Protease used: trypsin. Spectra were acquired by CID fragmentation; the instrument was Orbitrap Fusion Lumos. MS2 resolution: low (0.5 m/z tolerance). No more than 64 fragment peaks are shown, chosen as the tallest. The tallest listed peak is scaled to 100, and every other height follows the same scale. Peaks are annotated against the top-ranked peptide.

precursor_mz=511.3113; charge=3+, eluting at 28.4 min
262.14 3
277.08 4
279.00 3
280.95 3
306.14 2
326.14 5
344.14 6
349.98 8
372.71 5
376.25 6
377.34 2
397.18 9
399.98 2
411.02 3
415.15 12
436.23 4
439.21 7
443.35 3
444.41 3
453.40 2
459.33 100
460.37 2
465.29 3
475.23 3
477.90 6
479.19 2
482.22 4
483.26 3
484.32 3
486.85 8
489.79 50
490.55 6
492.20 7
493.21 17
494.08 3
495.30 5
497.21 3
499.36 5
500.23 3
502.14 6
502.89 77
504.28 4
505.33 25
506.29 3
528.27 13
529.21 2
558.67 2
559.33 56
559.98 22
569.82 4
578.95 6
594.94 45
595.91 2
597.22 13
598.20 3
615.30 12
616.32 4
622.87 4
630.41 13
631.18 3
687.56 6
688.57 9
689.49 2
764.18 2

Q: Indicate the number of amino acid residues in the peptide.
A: Residue count: 12.

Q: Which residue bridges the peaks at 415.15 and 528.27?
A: The gap comes to 113.12. The residue that fits is leucine or isoleucine (L/I), residue mass 113.08.

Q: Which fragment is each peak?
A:
  376.25 y1 +K[+229.1629]
  459.33 y4(2+) +PSK[+229.1629]
  502.89 y5(2+) +S
  559.33 y6(2+) +L
  594.94 y7(2+) +A
  630.41 y8(2+) +A
  344.14 b5
  415.15 b6 +A
  528.27 b7 +L
  615.30 b8 +S
  326.14 b5-H2O
  597.22 b8-H2O
  397.18 b6-H2O or y7(3+)
  505.33 parent-H2O(3+)
  377.34 y1 13C
  529.21 b7 13C
  598.20 b8-H2O 13C
  616.32 b8 13C

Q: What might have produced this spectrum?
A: AGGSAALSPSK[+229.1629]K[+229.1629], secure

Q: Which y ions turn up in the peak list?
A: y1, y4, y5, y6, y7 and y8.